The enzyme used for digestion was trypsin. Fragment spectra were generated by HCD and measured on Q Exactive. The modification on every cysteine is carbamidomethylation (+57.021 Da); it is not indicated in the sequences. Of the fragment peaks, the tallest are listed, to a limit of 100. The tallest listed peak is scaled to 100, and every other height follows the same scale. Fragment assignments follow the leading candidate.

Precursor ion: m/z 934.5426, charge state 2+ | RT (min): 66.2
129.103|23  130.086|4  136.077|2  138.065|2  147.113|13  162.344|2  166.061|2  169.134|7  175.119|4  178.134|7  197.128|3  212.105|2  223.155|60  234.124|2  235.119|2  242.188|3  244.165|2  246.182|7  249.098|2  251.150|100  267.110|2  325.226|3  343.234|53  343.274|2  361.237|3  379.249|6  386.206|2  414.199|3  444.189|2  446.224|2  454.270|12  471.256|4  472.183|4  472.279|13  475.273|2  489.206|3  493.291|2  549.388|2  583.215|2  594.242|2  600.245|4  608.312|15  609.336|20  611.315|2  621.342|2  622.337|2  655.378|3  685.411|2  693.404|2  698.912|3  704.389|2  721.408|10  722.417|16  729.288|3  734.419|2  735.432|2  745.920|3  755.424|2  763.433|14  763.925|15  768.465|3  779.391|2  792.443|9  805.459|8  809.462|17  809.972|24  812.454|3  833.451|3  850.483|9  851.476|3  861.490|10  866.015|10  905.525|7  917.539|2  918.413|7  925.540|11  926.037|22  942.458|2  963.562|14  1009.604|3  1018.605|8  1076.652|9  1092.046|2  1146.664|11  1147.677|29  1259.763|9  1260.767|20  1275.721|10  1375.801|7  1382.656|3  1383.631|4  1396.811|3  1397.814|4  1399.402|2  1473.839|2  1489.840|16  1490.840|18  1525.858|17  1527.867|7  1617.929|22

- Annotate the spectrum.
  147.113 = y(1) +K | 246.182 = y(2) +V | 343.234 = y(3) +P | 472.279 = y(4) +E | 609.336 = y(5) +H | 722.417 = y(6) +L | 850.483 = y(7) +Q | 963.562 = y(8) +L | 1076.652 = y(9) +L | 1147.677 = y(10) +A | 1260.767 = y(11) +I | 1375.801 = y(12) +D | 1489.840 = y(13) +N | 1617.929 = y(14) +K | 809.462 = y(14)(2+) | 866.015 = y(15)(2+) +L | 251.150 = b(2) +HL | 379.249 = b(3) +K | 493.291 = b(4) +N | 608.312 = b(5) +D | 721.408 = b(6) +I | 792.443 = b(7) +A | 905.525 = b(8) +L | 1018.605 = b(9) +L | 1146.664 = b(10) +Q | 1259.763 = b(11) +L | 1396.811 = b(12) +H | 698.912 = b(12)(2+) | 1525.858 = b(13) +E | 763.433 = b(13)(2+) | 861.490 = b(15)(2+) +PV | 129.103 = y(1)-H2O | 130.086 = y(1)-NH3 | 325.226 = y(3)-H2O | 454.270 = y(4)-H2O | 833.451 = y(7)-NH3 | 361.237 = b(3)-H2O | 475.273 = b(4)-H2O | 223.155 = a(2) | 693.404 = a(6) | 925.540 = prec-H2O(2+) | 926.037 = prec-NH3(2+) | 169.134 = int(PV-CO) | 197.128 = int(PV) | 242.188 = int(LK) | 249.098 = int(HE-H2O) | 267.110 = int(HE) | 414.199 = int(NDIA) | 471.256 = int(LKND) | 1397.814 = b(12) M+1 | 1490.840 = y(13) M+1

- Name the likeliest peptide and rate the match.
  HLKNDIALLQLHEPVK
Certainty: 0.99

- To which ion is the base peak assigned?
  The m/z 251.150 peak is b(2), meaning the first 2 residues (HL), charge 1+.

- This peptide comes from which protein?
  Peptidase S1 domain-containing protein (NEMVEDRAFT_v1g105779, A7S5Y0), residues 87 to 102.

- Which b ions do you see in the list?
  b2, b3, b4, b5, b6, b7, b8, b9, b10, b11, b12, b13 and b15.

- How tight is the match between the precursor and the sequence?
  Calculation gives m/z 934.5413, hence an error of +1.4 ppm.